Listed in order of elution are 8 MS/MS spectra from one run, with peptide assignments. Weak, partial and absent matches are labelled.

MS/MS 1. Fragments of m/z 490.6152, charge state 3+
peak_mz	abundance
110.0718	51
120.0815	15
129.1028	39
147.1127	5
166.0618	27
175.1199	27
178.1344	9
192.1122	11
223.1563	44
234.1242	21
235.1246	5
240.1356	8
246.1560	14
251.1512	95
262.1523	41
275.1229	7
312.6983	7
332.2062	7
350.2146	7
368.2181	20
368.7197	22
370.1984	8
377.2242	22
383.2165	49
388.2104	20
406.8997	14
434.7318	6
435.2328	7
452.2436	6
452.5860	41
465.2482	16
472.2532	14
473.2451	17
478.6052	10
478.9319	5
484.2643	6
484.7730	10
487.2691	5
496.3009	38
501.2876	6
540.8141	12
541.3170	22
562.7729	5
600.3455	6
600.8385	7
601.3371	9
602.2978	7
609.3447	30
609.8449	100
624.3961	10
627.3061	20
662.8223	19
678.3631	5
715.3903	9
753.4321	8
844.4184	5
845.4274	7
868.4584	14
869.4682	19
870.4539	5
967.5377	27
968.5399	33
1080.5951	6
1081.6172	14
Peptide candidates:
* LHHLVDEKIHAR as its M+2 isotope: confident, 99%
Formula: C65H106N22O17 | Explained intensity: 66%
Annotation: 110.0718 immonium H, 175.1199 y1, 192.1122 y3^2, 223.1563 a2, 240.1356 y4-NH3^2, 246.1560 y2, 251.1512 b2, 312.6983 y5^2, 368.2181 y6-H2O^2, 368.7197 y6-H2O^2+i, 370.1984 b3-H2O, 377.2242 y6^2, 383.2165 y3, 388.2104 b3, 434.7318 y7^2, 435.2328 y7^2+i, 465.2482 HLVD internal, 484.2643 y8^2, 496.3009 y4, 501.2876 b4, 540.8141 y9^2, 541.3170 y9^2+i, 600.3455 y10-H2O^2, 600.8385 y10-NH3^2, 601.3371 y10-NH3^2+i, 609.3447 y10^2, 609.8449 y10^2+i, 624.3961 y5, 715.3903 b6, 753.4321 y6, 868.4584 y7, 869.4682 y7+i, 967.5377 y8, 968.5399 y8+i

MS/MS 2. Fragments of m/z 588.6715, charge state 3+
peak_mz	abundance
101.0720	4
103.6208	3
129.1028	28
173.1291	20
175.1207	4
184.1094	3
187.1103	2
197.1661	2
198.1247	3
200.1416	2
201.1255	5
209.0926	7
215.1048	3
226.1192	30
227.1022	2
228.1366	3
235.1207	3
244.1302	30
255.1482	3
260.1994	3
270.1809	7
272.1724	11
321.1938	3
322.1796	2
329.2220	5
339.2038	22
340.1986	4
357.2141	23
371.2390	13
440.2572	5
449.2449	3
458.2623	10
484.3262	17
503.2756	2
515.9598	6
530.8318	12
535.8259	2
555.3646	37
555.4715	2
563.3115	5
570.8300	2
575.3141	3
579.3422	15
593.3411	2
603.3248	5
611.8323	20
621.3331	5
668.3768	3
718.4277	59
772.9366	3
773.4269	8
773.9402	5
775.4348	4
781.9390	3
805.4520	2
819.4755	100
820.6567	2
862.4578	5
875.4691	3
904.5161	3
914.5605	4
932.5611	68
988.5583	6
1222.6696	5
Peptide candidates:
* TVQVIPHITNEIKDR as its M+1 isotope: probable, 85%
Formula: C77H131N23O24 | Explained intensity: 14%
Annotation: 101.0720 immonium Q, 173.1291 a2, 175.1207 y1, 201.1255 b2, 322.1796 y5-NH3^2, 563.3115 y9^2, 603.3248 y10-NH3^2, 611.8323 y10^2, 668.3768 y11^2, 772.9366 y13-H2O^2, 773.4269 y13-NH3^2, 781.9390 y13^2, 875.4691 y7, 988.5583 y8, 1222.6696 y10

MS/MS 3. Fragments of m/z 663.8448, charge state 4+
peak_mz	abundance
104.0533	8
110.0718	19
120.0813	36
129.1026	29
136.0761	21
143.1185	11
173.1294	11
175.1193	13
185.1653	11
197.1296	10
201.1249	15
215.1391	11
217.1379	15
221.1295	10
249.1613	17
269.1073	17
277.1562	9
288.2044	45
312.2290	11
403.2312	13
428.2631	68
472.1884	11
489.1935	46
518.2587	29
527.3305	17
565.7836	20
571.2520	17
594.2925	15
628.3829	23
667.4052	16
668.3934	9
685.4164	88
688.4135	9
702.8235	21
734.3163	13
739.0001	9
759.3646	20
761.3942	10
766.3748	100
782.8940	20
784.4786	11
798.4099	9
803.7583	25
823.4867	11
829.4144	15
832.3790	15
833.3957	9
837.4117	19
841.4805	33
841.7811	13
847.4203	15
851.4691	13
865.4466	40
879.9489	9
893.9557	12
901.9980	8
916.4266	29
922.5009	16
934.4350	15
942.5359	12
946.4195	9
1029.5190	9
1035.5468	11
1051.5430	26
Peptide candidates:
* HMGYPVFNSNKELVGIVTFDDLR as its M+1 isotope: confident, 99%
Formula: C120H183N31O35S | Explained intensity: 39%
Annotation: 104.0533 immonium M, 110.0718 immonium H, 120.0813 immonium F, 136.0761 immonium Y, 175.1193 y1, 269.1073 b2, 288.2044 y2, 403.2312 y3, 489.1935 b4, 518.2587 y4, 702.8235 b12^2, 759.3646 b13^2, 766.3748 y6, 832.3790 b7, 837.4117 b15^2, 865.4466 y7, 893.9557 b16^2, 946.4195 b8, 1035.5468 y9

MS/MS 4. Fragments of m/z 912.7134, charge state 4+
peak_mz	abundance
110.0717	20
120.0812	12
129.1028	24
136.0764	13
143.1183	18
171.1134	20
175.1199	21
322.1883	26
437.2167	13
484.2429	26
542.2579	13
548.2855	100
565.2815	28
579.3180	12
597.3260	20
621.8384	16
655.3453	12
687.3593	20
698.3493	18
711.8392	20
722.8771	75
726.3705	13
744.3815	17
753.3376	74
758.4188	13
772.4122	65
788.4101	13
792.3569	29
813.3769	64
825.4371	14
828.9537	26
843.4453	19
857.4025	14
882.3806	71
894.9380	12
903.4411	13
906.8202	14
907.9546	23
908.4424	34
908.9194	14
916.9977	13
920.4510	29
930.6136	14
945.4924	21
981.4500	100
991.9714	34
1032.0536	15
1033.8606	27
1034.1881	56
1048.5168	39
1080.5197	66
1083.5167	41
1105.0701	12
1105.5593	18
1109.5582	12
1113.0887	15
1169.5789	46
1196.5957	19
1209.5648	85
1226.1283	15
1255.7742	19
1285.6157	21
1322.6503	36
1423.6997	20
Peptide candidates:
* TVRPEDDPFVEHYQTPAILEILYKEDPEFR as its M+1 isotope: confident, 99%
Formula: C167H248N40O52 | Explained intensity: 42%
Annotation: 110.0717 immonium H, 120.0812 immonium F, 136.0764 immonium Y, 175.1199 y1, 322.1883 y2, 542.2579 y8^2, 548.2855 y4, 579.3180 y14^3, 655.3453 y10^2, 698.3493 b6, 711.8392 b12^2, 792.3569 y6, 813.3769 b7, 857.4025 b14^2, 907.9546 precursor-H2O^4, 916.9977 y15^2, 920.4510 y7, 945.4924 y23^3, 991.9714 b17^2, 1033.8606 b26^3, 1034.1881 b26^3+i, 1048.5168 b18^2, 1083.5167 y8, 1113.0887 y18^2, 1169.5789 b20^2, 1196.5957 y9, 1226.1283 b21^2, 1285.6157 b11

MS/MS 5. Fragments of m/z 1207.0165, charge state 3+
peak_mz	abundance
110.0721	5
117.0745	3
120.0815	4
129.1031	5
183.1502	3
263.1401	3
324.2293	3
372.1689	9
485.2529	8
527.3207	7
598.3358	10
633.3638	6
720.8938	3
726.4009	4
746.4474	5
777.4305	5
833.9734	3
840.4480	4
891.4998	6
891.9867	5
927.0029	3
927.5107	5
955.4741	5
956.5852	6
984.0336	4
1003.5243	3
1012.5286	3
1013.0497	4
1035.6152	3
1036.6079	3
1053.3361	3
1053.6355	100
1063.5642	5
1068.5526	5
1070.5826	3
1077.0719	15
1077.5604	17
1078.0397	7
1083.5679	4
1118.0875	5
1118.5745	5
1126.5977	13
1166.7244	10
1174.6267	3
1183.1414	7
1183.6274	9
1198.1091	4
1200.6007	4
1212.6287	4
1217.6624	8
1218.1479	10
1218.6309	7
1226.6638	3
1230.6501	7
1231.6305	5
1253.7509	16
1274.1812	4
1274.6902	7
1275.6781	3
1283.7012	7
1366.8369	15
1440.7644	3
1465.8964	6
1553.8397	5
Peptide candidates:
* YAHLIQNDKFPIILDANGEVLSLPPIINGTLTK as its M+1 isotope: confident, 99%
Formula: C167H269N41O48 | Explained intensity: 79%
Annotation: 110.0721 immonium H, 120.0815 immonium F, 129.1031 y1-H2O, 324.2293 PII internal, 372.1689 b3, 485.2529 b4, 527.3207 y10^2, 598.3358 b5, 633.3638 y6, 720.8938 b12^2, 726.4009 b6, 746.4474 y7, 777.4305 b13^2, 833.9734 b14^2, 840.4480 b7, 891.4998 b15^2, 927.0029 b16^2, 927.5107 b16^2+i, 955.4741 b8, 956.5852 y9, 984.0336 b17^2, 1003.5243 b18-H2O^2, 1012.5286 b18^2, 1035.6152 y10-H2O, 1036.6079 y10-NH3, 1053.6355 y10, 1068.5526 b19-NH3^2, 1077.0719 b19^2, 1083.5679 b9, 1118.0875 b20-NH3^2, 1126.5977 b20^2, 1166.7244 y11, 1174.6267 b21-NH3^2, 1183.1414 b21^2, 1212.6287 b10-H2O, 1217.6624 b22-H2O^2, 1218.1479 b22-NH3^2, 1226.6638 b22^2, 1230.6501 b10, 1253.7509 y12, 1274.1812 b23-H2O^2, 1274.6902 b23-NH3^2, 1366.8369 y13, 1440.7644 b12, 1465.8964 y14, 1553.8397 b13

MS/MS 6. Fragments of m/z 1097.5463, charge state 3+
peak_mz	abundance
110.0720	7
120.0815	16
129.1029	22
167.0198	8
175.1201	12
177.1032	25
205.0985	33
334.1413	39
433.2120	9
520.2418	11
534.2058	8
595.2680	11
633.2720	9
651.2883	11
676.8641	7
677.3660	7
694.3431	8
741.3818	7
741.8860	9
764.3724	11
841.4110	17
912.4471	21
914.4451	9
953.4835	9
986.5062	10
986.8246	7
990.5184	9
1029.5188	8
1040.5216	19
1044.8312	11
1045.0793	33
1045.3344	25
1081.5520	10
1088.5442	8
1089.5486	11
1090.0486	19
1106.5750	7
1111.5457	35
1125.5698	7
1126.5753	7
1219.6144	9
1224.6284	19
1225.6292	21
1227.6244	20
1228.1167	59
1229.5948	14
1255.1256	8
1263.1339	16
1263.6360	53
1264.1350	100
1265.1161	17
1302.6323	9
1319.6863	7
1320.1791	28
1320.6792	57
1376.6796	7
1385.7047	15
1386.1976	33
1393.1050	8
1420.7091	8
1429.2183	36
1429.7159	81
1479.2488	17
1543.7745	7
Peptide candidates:
* GFEVSMIAPNNRYVN[Deamidated]DEKIAQAFVSMMAR as its M+1 isotope: possible, 40%
* GFEVSMIAPNN[Deamidated]RYVNDEKIAQAFVSMMAR as its M+1 isotope: unlikely, 30%
* GFEVSMIAPN[Deamidated]NRYVNDEKIAQAFVSMMAR as its M+1 isotope: unlikely, 15%
Annotation (first sequence): 120.0815 immonium F, 175.1201 y1, 177.1032 a2, 205.0985 b2, 334.1413 b3, 433.2120 b4, 520.2418 b5, 595.2680 y5, 633.2720 b6-H2O, 651.2883 b6, 676.8641 y12^2, 677.3660 y12^2+i, 694.3431 y6, 741.3818 y13^2, 741.8860 y13^2+i, 764.3724 b7, 841.4110 y7, 912.4471 y8, 914.4451 b9-H2O, 1040.5216 y9, 1090.0486 b19^2, 1111.5457 y10, 1125.5698 b20^2, 1219.6144 y21-NH3^2, 1224.6284 y11, 1225.6292 y11+i, 1228.1167 y21^2, 1255.1256 y22-NH3^2, 1263.6360 y22^2, 1264.1350 y22^2+i, 1320.1791 y23^2, 1320.6792 y23^2+i, 1376.6796 y24-H2O^2, 1385.7047 y24^2, 1386.1976 y24^2+i, 1420.7091 y25-NH3^2, 1429.2183 y25^2, 1429.7159 y25^2+i

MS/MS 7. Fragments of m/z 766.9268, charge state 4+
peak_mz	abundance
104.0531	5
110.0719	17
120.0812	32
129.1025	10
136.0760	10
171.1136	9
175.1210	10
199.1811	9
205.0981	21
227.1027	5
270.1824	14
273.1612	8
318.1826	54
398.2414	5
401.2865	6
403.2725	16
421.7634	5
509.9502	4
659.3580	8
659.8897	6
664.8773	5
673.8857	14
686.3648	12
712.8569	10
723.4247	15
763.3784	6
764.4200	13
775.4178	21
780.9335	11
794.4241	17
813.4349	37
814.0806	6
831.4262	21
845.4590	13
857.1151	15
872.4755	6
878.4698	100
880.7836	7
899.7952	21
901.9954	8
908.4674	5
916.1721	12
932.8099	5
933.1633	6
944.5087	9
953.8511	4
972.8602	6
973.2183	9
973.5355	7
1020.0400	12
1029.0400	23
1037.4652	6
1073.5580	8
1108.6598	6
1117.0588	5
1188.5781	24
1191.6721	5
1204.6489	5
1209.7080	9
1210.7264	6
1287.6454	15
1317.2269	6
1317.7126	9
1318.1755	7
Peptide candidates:
* FGLIPEFIGRIPVVTHVDELGEEDLIR as its M+1 isotope: confident, 99%
Formula: C141H223N35O41 | Explained intensity: 45%
Annotation: 110.0719 immonium H, 120.0812 immonium F, 171.1136 GL internal, 175.1210 y1, 205.0981 b2, 227.1027 PE internal, 318.1826 b3, 401.2865 y3, 712.8569 y12^2, 763.3784 y13^2, 831.4262 y7, 878.4698 y23^3, 916.1721 y24^3, 944.5087 y8, 953.8511 y25^3, 972.8602 y26^3, 1073.5580 y9, 1188.5781 y10, 1287.6454 y11

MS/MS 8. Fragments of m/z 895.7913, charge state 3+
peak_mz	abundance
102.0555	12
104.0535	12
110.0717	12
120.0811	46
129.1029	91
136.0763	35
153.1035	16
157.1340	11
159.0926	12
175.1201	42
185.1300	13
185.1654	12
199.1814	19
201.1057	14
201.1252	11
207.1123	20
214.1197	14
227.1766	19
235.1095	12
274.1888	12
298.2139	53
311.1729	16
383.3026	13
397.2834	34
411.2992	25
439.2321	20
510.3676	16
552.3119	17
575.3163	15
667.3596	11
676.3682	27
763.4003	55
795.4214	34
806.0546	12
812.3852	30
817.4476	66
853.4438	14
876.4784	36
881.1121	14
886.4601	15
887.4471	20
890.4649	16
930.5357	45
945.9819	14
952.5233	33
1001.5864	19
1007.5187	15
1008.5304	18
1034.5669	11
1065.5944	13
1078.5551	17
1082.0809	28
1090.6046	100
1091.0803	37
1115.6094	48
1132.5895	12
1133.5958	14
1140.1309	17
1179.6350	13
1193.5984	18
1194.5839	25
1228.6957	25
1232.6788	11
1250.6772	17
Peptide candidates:
* GAPNVIGWPGEGAATLDAMLSTTAEVR as its M+1 isotope: probable, 90%
Formula: C116H186N32O39S | Explained intensity: 25%
Annotation: 102.0555 immonium E, 104.0535 immonium M, 159.0926 immonium W, 175.1201 y1, 274.1888 y2, 311.1729 PNV internal, 439.2321 b5, 552.3119 b6, 575.3163 y5, 667.3596 PNVIGW internal, 676.3682 y6, 763.4003 y7, 795.4214 b8, 876.4784 y8, 1007.5187 y9, 1008.5304 y9+i, 1078.5551 y10, 1193.5984 y11

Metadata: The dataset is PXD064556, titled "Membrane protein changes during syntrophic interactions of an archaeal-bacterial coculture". The study's record names Nitratidesulfovibrio vulgaris str. Hildenborough and Methanococcus maripaludis S2. Stationary-phase cells pelleted, washed, sonicated in Tris; 100 µg protein reduced, alkylated and trypsin-digested by protein aggregation capture; peptides analysed by EASY nanoLC1000 with Orbitrap Exploris 480 MS/MS, label-free. Experimental condition: material: whole cells; medium: CCMA medium, anaerobic, 37 °C; time: stationary phase. Protease: trypsin. Mass spectrometer: Orbitrap Exploris 480. Fragmentation method: HCD.